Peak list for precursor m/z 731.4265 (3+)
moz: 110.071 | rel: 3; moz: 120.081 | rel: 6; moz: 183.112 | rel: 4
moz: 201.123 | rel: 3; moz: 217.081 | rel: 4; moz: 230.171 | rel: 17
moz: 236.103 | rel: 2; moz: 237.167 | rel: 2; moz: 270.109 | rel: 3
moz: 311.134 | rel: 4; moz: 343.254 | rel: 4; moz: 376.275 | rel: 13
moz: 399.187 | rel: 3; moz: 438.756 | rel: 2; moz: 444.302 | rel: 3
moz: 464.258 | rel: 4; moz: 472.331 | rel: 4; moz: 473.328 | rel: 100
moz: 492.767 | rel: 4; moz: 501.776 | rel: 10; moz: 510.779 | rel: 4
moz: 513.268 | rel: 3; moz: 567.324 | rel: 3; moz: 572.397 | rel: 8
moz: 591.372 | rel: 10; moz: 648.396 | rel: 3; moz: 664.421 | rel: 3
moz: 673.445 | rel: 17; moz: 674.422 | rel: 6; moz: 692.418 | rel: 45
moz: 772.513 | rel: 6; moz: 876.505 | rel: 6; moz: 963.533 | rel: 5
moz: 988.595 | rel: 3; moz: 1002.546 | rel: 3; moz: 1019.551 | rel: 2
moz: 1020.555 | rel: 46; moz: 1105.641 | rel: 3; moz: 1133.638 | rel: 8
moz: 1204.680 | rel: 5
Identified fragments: {"y1 +K[+229.1629]": 376.275, "y2 +P": 473.328, "y2²⁺": 237.167, "y3 +V": 572.397, "y4 +T": 673.445, "y5 +V": 772.513, "y7 +SE": 988.595, "b1 +[+229.1629]-I": 343.254, "b2 +T": 444.302, "b3 +F": 591.372, "b4 +T": 692.418, "b6 +PS": 876.505, "b7 +S": 963.533, "b8 +G": 1020.555, "b9 +I": 1133.638, "b10 +A": 1204.680, "b8-H2O": 1002.546, "a4": 664.421, "a9": 1105.641, "int(VT-H2O)": 183.112, "int(VT)": 201.123, "int(SE)": 217.081, "int(PSSGIA)": 513.268, "imm. F": 120.081, "tag ion": 230.171}
Ranked matches: {"[+229.1629]-ITFTPSSGIASEVTVPK[+229.1629]": "high, 99%"}
Modifications: a TMT 6/10/11-plex tag on the N-terminus and a TMT 6/10/11-plex tag on K17 | Chemical formula: C94[13C]8H168N20[15N]2O30 | Bonds covered: 14 of 16 | Observed mass: 2191.258 Da

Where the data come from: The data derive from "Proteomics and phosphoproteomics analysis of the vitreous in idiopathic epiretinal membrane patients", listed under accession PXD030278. The sample material stems from Homo sapiens. Recorded for this sample: material: vitreous humor. The digesting enzyme was trypsin. Fragmentation by HCD; spectra measured on Orbitrap Exploris 480.